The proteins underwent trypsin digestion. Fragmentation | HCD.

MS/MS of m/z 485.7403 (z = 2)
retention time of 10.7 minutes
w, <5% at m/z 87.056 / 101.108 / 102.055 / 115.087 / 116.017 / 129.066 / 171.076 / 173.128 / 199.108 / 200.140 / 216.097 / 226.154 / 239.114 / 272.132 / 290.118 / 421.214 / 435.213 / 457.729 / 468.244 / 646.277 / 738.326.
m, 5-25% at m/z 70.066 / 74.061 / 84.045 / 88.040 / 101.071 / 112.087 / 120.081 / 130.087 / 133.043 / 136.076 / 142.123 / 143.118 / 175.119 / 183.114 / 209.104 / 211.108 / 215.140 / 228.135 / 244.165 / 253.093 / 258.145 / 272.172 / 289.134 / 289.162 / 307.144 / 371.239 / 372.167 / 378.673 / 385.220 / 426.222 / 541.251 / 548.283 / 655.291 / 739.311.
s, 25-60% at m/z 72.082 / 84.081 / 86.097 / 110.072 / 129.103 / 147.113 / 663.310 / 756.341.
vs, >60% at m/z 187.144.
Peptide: TITNDHNR
Assignment confidence: secure
Elemental formula: C38H63N15O15
Mass error: +3.3 ppm
Intensity explained: 42%
Bond coverage: 7 of 7
Termini: one end was not made by the enzyme
Ions assigned:
74.061	a1
86.097	immonium L/I
87.056	immonium N
88.040	immonium D
110.072	immonium H
112.087	immonium R-NH3
175.119	y1
187.144	a2
215.140	b2
272.132	y2-NH3
289.162	y2
378.673	y6++
426.222	y3
435.213	y7++
541.251	y4
655.291	y5
738.326	y6-H2O
739.311	y6-NH3
756.341	y6